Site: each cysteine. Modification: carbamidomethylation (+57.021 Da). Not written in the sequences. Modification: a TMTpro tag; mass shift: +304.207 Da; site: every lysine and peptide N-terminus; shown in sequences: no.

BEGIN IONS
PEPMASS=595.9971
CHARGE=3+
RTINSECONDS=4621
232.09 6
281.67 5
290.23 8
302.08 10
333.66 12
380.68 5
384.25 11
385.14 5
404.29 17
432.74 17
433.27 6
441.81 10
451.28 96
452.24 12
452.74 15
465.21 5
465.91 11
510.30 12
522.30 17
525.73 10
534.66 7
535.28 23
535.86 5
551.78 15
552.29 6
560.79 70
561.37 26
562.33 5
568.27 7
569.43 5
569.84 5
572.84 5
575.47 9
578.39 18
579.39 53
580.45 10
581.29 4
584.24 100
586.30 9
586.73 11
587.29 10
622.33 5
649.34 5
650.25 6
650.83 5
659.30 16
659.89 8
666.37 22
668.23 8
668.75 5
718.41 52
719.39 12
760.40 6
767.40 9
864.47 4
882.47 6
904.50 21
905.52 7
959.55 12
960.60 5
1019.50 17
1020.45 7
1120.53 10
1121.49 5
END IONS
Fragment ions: y1 +K at 451.28, y2 +Q at 579.39, y2^2 at 290.23, y3 +S at 666.37, y3^2 at 333.66, y4 +T at 767.40, y4^2 at 384.25, y5 +D at 882.47, y5^2 at 441.81, y6^2 +W at 535.28, b1 +V at 404.29, b3 +WQ at 718.41, b4 +W at 904.50, b4^2 at 452.74, b5 +D at 1019.50, b5^2 at 510.30, b6 +T at 1120.53, b6^2 at 560.79, b8^2 +SQ at 668.23, y3-NH3 at 649.34, y5-H2O at 864.47, y5-H2O^2 at 432.74, y6-H2O^2 at 525.73, b6-H2O^2 at 551.78, b8-H2O^2 at 659.30, y1 isotope at 452.24, y2 isotope at 580.45, b3 isotope at 719.39, b4 isotope at 905.52, b5 isotope at 1020.45, b6 isotope at 1121.49
Candidate: VWQWDTSQK
Assignment confidence: near certain, 99%
Modified residues: only the fixed ones
Formula: C70[13C]14H126N16[15N]4O22
Theoretical neutral mass: 1784.9707 Da
Cleavages seen: 7 of 8
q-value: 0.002
Precursor neutral mass: 1784.969 Da
Peptide ends: one end was not made by the enzyme
Order not fixed by the main ion series: W2-Q3

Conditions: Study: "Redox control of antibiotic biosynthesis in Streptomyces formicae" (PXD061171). The sample was taken from Streptomyces formicae. The sample: material: whole-cell biomass; medium: SFM agar; time: 5 days growth. Peptides were generated by digestion with trypsin. Fragment spectra were generated by CID and measured on Orbitrap Eclipse. The fragment scans are low resolution (about ±0.5 m/z).